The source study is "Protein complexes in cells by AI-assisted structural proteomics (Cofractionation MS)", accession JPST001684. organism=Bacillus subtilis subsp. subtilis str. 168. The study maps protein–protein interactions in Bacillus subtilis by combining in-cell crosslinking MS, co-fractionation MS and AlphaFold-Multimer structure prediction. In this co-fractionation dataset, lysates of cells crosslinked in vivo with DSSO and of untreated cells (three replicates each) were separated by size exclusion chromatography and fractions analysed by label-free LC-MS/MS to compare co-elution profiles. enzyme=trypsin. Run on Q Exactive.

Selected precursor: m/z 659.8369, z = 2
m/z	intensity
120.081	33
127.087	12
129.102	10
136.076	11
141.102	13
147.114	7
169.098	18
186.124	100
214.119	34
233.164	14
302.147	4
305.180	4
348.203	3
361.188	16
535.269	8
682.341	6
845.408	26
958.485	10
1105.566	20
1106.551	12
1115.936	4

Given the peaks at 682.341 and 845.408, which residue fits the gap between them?
The gap amounts to 163.067; the matching residue is tyrosine (Y) at residue mass 163.063.

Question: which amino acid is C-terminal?
That is lysine (K).

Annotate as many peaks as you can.
147.114 -> y1 +K, 305.180 -> y3 +SA, 535.269 -> y5 +TE, 682.341 -> y6 +F, 845.408 -> y7 +Y, 958.485 -> y8 +I, 1105.566 -> y9 +F, 214.119 -> b2 +NV, 361.188 -> b3 +F, 129.102 -> y1-H2O, 186.124 -> a2, 120.081 -> immonium F, 136.076 -> immonium Y

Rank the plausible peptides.
NVFIYFTESAK - confident, 99%

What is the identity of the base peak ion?
You are looking at a2 at m/z 186.124, which corresponds to the first 2 residues (NV), charge 1+, minus CO.

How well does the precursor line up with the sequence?
The calculated value is m/z 659.8375, and the resulting error is -1.0 ppm.

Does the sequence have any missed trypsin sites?
No missed sites.